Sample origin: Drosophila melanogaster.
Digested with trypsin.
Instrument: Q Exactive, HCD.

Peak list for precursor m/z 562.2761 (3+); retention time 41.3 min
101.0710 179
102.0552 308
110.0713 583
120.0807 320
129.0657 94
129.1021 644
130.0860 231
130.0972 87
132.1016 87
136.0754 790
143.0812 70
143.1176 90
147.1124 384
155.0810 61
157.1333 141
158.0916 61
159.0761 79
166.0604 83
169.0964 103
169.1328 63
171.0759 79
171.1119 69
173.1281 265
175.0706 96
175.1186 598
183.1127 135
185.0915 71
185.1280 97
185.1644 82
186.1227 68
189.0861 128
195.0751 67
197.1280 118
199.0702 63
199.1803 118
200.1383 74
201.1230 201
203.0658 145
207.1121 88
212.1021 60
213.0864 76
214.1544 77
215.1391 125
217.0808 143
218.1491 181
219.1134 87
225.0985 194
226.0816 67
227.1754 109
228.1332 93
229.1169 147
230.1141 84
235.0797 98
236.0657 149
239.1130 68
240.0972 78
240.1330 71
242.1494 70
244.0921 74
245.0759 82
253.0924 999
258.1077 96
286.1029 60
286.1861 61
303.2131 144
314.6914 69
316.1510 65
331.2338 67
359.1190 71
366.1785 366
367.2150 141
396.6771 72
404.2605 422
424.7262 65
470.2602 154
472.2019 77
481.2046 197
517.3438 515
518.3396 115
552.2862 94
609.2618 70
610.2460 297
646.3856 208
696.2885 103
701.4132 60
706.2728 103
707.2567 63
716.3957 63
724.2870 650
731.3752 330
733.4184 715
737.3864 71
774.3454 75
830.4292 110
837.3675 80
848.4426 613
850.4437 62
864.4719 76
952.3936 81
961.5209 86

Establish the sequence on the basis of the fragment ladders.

Converting the precursor at m/z 562.2761 (3+) to neutral mass gives 1683.806 Da.

For the y series, read from the C-terminus and start from water plus a proton (19.018):
y1 175.1186: +156.1008 = R
y2 303.2131: +128.0945 = K
y3 404.2605: +101.0474 = T
y4 517.3438: +113.0833 = L/I
y5 646.3856: +129.0418 = E
y6 733.4184: +87.0328 = S
y7 848.4426: +115.0242 = D
y8 961.5209: +113.0783 = L/I
The last y ion falls 723.29 short of MH+, which corresponds to an unassigned stretch

b ladder, starting at 1.007 for a proton, read from the N-terminus:
b2 253.0924: +252.0851 = perhaps D + H (order unknown)
b3 366.1785: +113.0861 = L/I
b4 481.2046: +115.0261 = D
b5 610.2460: +129.0414 = E
b6 724.2870: +114.0410 = N
b7 837.3675: +113.0805 = L/I
b8 952.3936: +115.0261 = D

Together the steps give [gap 252.0851]LDENLDSELTKR, with each open stretch written as its mass. Read L as L or I.

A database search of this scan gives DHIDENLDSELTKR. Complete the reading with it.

DH weighs 252.086, for the gap of 252.0851.
Calculated mass 1683.806 Da; observed 1683.806 Da.

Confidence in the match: 0.99
Labelled peaks: 102.0552 E immonium, 110.0713 H immonium, 158.0916 y1-NH3, 175.0706 int(DS-CO), 175.1186 y1, 189.0861 int(SE-CO), 197.1280 int(LT-H2O), 199.0702 int(SE-H2O), 200.1383 int(NL-CO), 201.1230 int(ID-CO), 203.0658 int(DS), 215.1391 int(LT), 217.0808 int(SE), 225.0985 a2, 226.0816 int(EN-H2O), 228.1332 int(NL), 229.1169 int(ID), 235.0797 b2-H2O, 244.0921 int(EN), 245.0759 int(DE), 253.0924 b2, 286.1861 y2-NH3, 303.2131 y2, 314.6914 y5-H2O^2, 316.1510 int(LDS), 359.1190 int(DEN), 366.1785 b3, 367.2150 y6^2, 404.2605 y3, 424.7262 y7^2, 472.2019 int(IDEN), 481.2046 b4, 517.3438 y4, 610.2460 b5, 646.3856 y5, 696.2885 a6, 706.2728 b6-H2O, 707.2567 b6-NH3, 716.3957 y6-NH3, 724.2870 b6, 733.4184 y6, 830.4292 y7-H2O, 837.3675 b7, 848.4426 y7, 952.3936 b8, 961.5209 y8